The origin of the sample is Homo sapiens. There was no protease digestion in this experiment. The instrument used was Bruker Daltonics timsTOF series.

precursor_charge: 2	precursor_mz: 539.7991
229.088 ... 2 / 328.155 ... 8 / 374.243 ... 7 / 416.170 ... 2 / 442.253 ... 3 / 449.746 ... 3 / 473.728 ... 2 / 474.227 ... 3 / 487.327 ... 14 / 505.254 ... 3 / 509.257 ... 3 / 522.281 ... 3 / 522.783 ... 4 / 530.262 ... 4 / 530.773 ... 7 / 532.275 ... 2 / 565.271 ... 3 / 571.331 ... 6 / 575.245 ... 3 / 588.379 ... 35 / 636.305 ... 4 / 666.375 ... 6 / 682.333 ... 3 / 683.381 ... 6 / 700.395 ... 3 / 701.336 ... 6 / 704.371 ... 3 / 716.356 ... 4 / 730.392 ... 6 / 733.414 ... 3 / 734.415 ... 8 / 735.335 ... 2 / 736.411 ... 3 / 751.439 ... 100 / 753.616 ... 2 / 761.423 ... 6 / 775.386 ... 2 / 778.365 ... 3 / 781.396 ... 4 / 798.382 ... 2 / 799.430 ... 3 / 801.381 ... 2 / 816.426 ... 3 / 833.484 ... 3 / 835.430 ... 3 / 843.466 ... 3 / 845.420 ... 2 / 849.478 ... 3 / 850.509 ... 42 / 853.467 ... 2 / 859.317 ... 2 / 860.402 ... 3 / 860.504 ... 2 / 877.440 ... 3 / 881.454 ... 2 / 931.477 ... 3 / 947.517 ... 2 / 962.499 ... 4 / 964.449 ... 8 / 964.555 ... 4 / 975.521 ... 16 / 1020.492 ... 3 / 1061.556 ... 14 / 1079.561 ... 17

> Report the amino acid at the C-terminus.
Arginine (R).

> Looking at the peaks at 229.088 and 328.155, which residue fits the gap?
The match is valine (V): gap 99.067, residue mass 99.068.

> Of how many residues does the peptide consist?
The peptide is 9 residues long.

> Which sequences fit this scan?
NNVYTIAKR (very strong, 99%)

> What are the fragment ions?
751.439 y6; 850.509 y7; 588.379 y5; 487.327 y4; 734.415 y6-17; 328.155 b3; 530.773 parent-18^2+; 374.243 y3; 571.331 y5-17; 964.555 y8; 733.414 y6-18; 575.245 b5-17; 833.484 y7-17; 947.517 y8-17; 229.088 b2

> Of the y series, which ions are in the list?
y3, y4, y5, y6, y7 and y8.